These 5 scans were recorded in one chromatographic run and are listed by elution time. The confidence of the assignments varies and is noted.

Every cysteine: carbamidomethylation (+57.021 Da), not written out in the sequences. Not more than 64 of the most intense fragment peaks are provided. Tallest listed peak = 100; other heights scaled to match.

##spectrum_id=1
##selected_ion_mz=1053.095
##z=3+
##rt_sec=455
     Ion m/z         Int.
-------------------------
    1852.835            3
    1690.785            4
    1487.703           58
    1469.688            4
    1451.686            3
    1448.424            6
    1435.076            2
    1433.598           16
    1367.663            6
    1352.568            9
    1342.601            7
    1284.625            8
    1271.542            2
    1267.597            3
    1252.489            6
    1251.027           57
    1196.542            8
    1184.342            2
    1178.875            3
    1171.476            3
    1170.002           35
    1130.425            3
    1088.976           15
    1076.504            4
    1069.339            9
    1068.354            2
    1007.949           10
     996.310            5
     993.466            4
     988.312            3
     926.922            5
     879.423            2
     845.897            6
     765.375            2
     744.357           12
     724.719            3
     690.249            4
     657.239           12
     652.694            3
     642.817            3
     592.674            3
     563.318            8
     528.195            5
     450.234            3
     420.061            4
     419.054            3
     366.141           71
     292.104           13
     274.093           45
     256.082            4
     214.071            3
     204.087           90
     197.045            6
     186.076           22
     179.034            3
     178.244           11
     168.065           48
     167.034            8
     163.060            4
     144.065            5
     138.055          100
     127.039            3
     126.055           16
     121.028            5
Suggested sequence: YKN(HexNAc3Hex6NeuAc1)NSDISSTR
Confidence: 90%
Theoretical neutral mass: 3156.2611 Da | Backbone bonds with an ion: 5 of 10
Annotated peaks: 138.06 (HexNAc fragment oxonium) | 144.07 (HexNAc fragment oxonium) | 168.07 (HexNAc-2H2O oxonium) | 186.08 (HexNAc-H2O oxonium) | 204.09 (HexNAc oxonium) | 274.09 (NeuAc-H2O oxonium) | 292.10 (NeuAc oxonium) | 366.14 (HexHexNAc oxonium) | 450.23 (y4) | 528.20 (Hex2HexNAc oxonium) | 563.32 (y5) | 642.82 (Y0++) | 657.24 (HexHexNAcNeuAc oxonium) | 744.36 (Y1++) | 765.38 (y7) | 845.90 (Y2++) | 879.42 (y8) | 926.92 (Y3++) | 993.47 (y9) | 1007.95 (Y4++) | 1088.98 (Y5++) | 1284.63 (Y0) | 1487.70 (Y1) | 1690.79 (Y2) | 1852.84 (Y3)

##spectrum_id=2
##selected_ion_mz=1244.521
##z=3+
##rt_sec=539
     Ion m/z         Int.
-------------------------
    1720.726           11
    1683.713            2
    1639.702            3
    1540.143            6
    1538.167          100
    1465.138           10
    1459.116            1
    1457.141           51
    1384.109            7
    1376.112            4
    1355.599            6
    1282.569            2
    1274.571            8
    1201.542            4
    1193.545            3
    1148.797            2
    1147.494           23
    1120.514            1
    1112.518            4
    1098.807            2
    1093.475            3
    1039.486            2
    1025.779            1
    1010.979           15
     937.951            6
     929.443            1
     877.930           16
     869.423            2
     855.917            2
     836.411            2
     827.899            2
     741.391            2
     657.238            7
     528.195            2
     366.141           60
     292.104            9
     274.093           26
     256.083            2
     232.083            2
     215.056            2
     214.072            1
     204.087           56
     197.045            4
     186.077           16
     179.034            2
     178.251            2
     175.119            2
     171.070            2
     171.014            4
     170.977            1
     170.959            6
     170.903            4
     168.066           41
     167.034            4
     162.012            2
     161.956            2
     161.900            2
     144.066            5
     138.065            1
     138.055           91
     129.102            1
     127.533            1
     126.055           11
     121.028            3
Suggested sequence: none found

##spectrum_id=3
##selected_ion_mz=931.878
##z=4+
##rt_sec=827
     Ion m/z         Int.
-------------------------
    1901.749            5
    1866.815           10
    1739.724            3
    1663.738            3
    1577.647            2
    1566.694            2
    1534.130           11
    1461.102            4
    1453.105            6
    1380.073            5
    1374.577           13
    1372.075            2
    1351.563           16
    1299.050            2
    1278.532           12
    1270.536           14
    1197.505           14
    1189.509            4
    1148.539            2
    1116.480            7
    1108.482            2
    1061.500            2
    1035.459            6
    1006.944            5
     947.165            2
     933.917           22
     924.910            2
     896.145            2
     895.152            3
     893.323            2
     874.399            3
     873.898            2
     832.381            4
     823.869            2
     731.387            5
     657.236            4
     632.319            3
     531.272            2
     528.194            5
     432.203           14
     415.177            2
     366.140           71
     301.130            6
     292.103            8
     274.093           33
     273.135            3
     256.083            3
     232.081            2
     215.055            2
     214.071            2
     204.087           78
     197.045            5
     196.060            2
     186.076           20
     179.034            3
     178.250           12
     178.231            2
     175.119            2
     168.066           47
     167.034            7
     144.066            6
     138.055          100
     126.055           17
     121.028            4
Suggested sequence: HYTN(HexNAc4Hex5Fuc1NeuAc1)SSQDVTVPCR with an M+1 precursor
Confidence: 90%
Theoretical neutral mass: 3722.4770 Da | Backbone bonds with an ion: 8 of 13
Annotated peaks: 138.06 (HexNAc fragment oxonium) | 144.07 (HexNAc fragment oxonium) | 168.07 (HexNAc-2H2O oxonium) | 175.12 (y1) | 186.08 (HexNAc-H2O oxonium) | 204.09 (HexNAc oxonium) | 273.14 (a2) | 274.09 (NeuAc-H2O oxonium) | 292.10 (NeuAc oxonium) | 301.13 (b2) | 366.14 (HexHexNAc oxonium) | 415.18 (y3-NH3) | 432.20 (y3) | 528.19 (Hex2HexNAc oxonium) | 531.27 (y4) | 632.32 (y5) | 657.24 (HexHexNAcNeuAc oxonium) | 731.39 (y6) | 832.38 (Y0++) | 933.92 (Y1++) | 1006.94 (Y1+Fuc++) | 1035.46 (Y2++) | 1061.50 (y9) | 1108.48 (Y2+Fuc++) | 1148.54 (y10) | 1197.51 (Y4++) | 1278.53 (Y5++) | 1663.74 (Y0)

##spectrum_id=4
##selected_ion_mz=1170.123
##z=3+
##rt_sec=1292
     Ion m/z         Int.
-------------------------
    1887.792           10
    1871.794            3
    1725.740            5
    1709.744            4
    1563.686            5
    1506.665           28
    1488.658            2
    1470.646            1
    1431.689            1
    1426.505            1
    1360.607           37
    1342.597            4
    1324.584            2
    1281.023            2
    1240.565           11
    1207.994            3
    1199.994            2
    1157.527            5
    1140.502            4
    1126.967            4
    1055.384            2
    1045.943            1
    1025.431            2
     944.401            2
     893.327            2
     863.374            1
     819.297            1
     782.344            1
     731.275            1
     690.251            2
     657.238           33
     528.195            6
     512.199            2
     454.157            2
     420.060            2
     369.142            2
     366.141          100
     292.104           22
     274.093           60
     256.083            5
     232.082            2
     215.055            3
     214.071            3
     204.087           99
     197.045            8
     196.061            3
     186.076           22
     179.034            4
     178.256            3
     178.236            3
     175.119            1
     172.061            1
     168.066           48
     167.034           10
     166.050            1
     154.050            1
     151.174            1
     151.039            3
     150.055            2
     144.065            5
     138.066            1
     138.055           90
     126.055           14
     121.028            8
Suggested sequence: unassigned

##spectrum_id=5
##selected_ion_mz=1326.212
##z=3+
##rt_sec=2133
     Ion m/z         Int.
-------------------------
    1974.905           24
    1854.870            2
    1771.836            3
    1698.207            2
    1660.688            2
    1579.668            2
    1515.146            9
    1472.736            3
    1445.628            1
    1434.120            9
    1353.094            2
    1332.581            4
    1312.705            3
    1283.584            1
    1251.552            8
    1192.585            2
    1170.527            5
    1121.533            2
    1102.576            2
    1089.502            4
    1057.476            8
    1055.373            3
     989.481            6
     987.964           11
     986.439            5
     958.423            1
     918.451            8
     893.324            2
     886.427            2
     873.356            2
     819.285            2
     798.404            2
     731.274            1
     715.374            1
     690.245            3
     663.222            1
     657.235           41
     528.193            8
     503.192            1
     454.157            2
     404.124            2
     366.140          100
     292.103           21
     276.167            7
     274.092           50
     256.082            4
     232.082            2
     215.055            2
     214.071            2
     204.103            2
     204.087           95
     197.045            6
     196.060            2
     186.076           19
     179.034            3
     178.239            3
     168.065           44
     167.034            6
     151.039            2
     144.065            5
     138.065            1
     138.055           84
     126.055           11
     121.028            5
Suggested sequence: VCQDCPLLAPLN(HexNAc4Hex5NeuAc2)DTR
Confidence: 90%
Theoretical neutral mass: 3975.6117 Da | Backbone bonds with an ion: 6 of 14
Annotated peaks: 138.06 (HexNAc fragment oxonium) | 144.07 (HexNAc fragment oxonium) | 168.07 (HexNAc-2H2O oxonium) | 186.08 (HexNAc-H2O oxonium) | 204.09 (HexNAc oxonium) | 274.09 (NeuAc-H2O oxonium) | 276.17 (y2) | 292.10 (NeuAc oxonium) | 366.14 (HexHexNAc oxonium) | 404.12 (CQD internal) | 503.19 (b4) | 528.19 (Hex2HexNAc oxonium) | 657.24 (HexHexNAcNeuAc oxonium) | 663.22 (b5) | 715.37 (y6) | 873.36 (b7) | 886.43 (Y0++) | 986.44 (b8) | 987.96 (Y1++) | 1057.48 (b9) | 1089.50 (Y2++) | 1170.53 (Y3++) | 1251.55 (Y4++) | 1332.58 (Y5++) | 1771.84 (Y0) | 1974.91 (Y1)

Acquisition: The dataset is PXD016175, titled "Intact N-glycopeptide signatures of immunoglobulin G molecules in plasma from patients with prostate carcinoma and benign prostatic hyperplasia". Sample origin: Homo sapiens. Sample conditions: material: blood plasma, purified IgG; clinical group: benign prostatic hyperplasia; extract: HILIC N-glycopeptide enrichment. Proteins were subjected to digestion with trypsin. The fragmentation method was HCD, and the measurements were made on Orbitrap Fusion Lumos.